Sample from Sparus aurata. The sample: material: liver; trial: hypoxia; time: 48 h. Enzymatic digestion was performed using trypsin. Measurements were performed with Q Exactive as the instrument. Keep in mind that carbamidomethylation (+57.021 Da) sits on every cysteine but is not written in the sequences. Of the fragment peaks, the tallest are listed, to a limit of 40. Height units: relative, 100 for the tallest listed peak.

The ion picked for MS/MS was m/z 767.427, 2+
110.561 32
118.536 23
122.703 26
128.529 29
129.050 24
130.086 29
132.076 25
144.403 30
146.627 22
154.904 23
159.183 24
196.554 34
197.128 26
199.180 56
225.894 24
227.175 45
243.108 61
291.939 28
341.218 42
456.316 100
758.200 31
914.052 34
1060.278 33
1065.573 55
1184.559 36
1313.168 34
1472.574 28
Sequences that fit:
1. LLNQPYYWPVIK - 90%
Mods: none | Theoretical neutral mass: 1532.8391 Da | Matched intensity: 34% | Bonds covered: 4 of 11 | Protein: Junction plakoglobin a (JUP, A0A671TTF4) | Neutral mass: 1532.839 Da | Order taken from the database: P5-W8, P9-K12
Annotation: y1-NH3 = 130.086; a2 = 199.180; b2 = 227.175; b3 = 341.218; y4 = 456.316; y8 = 1065.573